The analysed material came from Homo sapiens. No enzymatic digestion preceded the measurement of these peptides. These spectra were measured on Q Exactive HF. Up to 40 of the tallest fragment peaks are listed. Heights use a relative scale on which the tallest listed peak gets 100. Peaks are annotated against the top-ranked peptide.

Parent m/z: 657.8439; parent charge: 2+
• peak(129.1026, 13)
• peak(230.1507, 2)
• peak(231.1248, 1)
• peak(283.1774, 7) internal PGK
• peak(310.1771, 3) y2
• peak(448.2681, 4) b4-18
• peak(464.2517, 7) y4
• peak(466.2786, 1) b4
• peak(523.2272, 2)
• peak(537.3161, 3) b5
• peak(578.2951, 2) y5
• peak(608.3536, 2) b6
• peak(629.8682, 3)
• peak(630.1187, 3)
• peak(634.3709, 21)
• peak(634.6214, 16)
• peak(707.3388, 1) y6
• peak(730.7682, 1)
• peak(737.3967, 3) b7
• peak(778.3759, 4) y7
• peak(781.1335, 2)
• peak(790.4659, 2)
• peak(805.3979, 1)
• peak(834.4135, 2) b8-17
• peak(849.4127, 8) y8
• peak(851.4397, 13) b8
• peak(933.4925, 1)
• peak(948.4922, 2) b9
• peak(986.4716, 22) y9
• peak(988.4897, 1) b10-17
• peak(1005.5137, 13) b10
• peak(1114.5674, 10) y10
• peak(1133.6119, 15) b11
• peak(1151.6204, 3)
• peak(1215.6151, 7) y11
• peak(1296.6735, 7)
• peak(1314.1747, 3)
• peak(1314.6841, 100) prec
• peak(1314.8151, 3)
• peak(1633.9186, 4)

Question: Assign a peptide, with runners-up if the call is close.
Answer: VTKHAAENPGKY
Confidence: secure

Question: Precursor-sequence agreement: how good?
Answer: Error in ppm: +0.3 (calculated m/z 657.8437).